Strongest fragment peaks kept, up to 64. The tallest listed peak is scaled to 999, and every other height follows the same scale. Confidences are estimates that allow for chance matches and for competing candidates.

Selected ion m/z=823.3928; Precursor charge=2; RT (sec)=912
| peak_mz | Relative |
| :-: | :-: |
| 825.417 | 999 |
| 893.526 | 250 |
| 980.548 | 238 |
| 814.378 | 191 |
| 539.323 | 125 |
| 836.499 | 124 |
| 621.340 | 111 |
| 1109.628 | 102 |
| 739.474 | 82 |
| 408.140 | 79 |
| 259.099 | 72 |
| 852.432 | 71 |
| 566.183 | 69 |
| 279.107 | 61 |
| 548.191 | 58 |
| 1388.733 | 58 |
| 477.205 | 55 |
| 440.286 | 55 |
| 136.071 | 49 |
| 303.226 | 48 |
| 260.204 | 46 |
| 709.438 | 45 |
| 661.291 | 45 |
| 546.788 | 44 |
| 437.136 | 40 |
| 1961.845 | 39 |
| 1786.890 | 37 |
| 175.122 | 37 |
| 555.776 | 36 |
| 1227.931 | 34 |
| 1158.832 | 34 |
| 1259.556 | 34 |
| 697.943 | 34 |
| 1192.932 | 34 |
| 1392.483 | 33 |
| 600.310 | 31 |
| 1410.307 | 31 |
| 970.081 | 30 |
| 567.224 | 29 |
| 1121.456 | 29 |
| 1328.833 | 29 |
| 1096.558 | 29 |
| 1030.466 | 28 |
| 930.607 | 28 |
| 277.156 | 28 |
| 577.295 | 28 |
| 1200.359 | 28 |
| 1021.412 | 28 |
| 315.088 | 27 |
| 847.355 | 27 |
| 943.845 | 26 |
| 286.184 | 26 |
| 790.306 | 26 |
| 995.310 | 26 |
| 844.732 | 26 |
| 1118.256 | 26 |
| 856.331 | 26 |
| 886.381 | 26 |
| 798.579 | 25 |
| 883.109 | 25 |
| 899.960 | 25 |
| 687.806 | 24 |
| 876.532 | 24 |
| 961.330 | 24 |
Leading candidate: EEYDESGPSIVHRK (confidence 0.99)
Mods: none
Precursor error: -2.0 ppm
Share of listed intensity explained: 32%
Cleavages seen: 9 of 13
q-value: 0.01
Measured neutral mass: 1644.771 Da
Residues the ladder does not order: Y3-D4, S9-I10, R13-K14
Explained peaks:
mz,ion
893.526,y8
980.548,y9
814.378,parent-H2O(2+)
539.323,y4
836.499,y7
1109.628,y10
739.474,y6
259.099,b2
440.286,y3
303.226,y2
546.788,y10-NH3(2+)
286.184,y2-NH3
876.532,y8-NH3

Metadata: The sample: organism: Acanthamoeba castellanii; material: trophozoite cells; method: SDS-PAGE gel bands, nanoESI LC-MS/MS. The digest was prepared with trypsin.